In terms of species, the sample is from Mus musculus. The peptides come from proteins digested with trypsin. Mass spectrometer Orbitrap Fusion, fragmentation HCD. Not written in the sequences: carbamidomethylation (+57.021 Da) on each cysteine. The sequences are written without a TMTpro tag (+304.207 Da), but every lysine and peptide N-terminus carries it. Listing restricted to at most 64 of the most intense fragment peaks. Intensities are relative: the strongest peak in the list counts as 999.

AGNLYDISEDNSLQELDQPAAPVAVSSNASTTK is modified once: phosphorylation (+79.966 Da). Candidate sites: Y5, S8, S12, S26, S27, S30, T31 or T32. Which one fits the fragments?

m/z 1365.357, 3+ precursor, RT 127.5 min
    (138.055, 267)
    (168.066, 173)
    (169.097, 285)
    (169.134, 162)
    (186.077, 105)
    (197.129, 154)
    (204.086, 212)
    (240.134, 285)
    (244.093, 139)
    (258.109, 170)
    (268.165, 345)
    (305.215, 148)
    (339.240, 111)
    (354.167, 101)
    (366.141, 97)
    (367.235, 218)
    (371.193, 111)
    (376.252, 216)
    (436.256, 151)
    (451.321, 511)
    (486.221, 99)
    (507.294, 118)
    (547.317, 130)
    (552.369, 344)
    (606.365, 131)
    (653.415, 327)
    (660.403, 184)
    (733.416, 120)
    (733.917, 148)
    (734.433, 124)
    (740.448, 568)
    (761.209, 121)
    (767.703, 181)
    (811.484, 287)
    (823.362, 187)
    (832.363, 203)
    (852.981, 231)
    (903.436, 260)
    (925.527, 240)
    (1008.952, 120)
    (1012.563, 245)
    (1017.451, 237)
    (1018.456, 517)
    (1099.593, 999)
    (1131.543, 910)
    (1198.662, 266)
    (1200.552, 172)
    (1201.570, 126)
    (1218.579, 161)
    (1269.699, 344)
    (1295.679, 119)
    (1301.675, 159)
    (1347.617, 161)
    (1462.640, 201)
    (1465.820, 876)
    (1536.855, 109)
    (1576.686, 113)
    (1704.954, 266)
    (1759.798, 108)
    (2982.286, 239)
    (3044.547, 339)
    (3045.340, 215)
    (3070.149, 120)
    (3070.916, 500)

With the modification on Y5 there is a fit to b5 at 903.436, b6 at 1018.456 and b7 at 1131.543; with it on S8 there is not. b5 at 903.436, b6 at 1018.456 and b7 at 1131.543 will fit Y5 but will not fit S12. There is a fit between y8 at 1099.593, b7 at 1131.543 and y12 at 1465.820 and Y5, and none between y8 at 1099.593, b7 at 1131.543 and y12 at 1465.820 and S26. site: Y5 | peptide: AGNLY[Phospho]DISEDNSLQELDQPAAPVAVSSNASTTK.

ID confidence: 90%
Peak identities:
169.097  int PA
169.134  int PV-28
197.129  int PV
240.134  int PAA
244.093  int DQ
258.109  int QE
268.165  int APV
305.215  tag ion
367.235  int PVAV
371.193  int LQE
376.252  b1
436.256  int PAAPV
451.321  y1
486.221  int QELD
507.294  int PAAPVA
547.317  b3
552.369  y2
653.415  y3
660.403  b4
733.416  y12^2
733.917  y12^2 13C
740.448  y4
811.484  y5
852.981  y15^2
903.436  b5
925.527  y6
1012.563  y7
1018.456  b6
1099.593  y8
1131.543  b7
1198.662  y9
1218.579  b8
1269.699  y10
1347.617  b9
1462.640  b10
1465.820  y12
1536.855  y13
1576.686  b11
1704.954  y15